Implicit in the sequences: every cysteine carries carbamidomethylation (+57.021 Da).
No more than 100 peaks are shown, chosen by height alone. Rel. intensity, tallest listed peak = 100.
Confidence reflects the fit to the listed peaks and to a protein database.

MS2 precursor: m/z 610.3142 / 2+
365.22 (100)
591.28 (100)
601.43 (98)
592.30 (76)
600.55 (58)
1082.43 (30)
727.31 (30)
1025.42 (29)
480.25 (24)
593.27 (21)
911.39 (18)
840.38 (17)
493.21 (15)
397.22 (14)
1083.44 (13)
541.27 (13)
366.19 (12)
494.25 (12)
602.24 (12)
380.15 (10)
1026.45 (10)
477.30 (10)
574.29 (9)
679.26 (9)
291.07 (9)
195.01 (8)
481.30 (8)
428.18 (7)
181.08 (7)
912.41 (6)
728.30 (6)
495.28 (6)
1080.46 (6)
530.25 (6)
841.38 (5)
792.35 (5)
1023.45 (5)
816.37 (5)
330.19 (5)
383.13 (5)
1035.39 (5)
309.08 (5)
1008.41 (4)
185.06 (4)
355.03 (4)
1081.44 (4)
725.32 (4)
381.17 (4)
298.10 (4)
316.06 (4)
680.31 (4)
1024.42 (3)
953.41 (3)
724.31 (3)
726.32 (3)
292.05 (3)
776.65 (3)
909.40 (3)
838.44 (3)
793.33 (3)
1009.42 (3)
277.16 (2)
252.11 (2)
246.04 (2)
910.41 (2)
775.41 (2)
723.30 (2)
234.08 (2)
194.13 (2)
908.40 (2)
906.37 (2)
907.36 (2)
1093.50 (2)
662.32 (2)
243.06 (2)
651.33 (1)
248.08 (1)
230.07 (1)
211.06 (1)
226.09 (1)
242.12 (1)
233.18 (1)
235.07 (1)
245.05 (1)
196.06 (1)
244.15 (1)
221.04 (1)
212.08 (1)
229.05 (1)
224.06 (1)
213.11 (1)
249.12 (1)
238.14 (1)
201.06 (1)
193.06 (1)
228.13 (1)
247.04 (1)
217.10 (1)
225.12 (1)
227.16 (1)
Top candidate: HGNALWLNER(+10)
Estimated confidence: secure, 99%
Competing matches: n/a
Elemental formula: C47[13C]6H80N14[15N]4O15 | Monoisotopic mass: 1218.6133 Da | Backbone bonds with an ion: 8 of 9 | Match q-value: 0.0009 | Measured neutral mass: 1218.614 Da | Residues whose order the peaks leave open: N8-E9
Ions assigned: 185.06 -> y1, 428.18 -> y3, 541.27 -> y4, 727.31 -> y5, 840.38 -> y6, 911.39 -> y7, 1025.42 -> y8, 1082.43 -> y9, 195.01 -> b2, 309.08 -> b3, 380.15 -> b4, 493.21 -> b5, 679.26 -> b6, 792.35 -> b7, 1035.39 -> b9, 1008.41 -> y8-NH3, 291.07 -> b3-H2O, 601.43 -> p-H2O++, 680.31 -> b6 isotope, 728.30 -> y5 isotope, 793.33 -> b7 isotope, 841.38 -> y6 isotope, 912.41 -> y7 isotope, 1009.42 -> y8-NH3 isotope, 1026.45 -> y8 isotope, 1083.44 -> y9 isotope

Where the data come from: In terms of species, the sample is from Homo sapiens. Sample conditions: strain: 293T; material: cell lysate; extract: streptavidin affinity purification. The digest was prepared with trypsin. Spectra were acquired on LTQ Orbitrap Velos. Fragment m/z values are accurate only to about 0.5.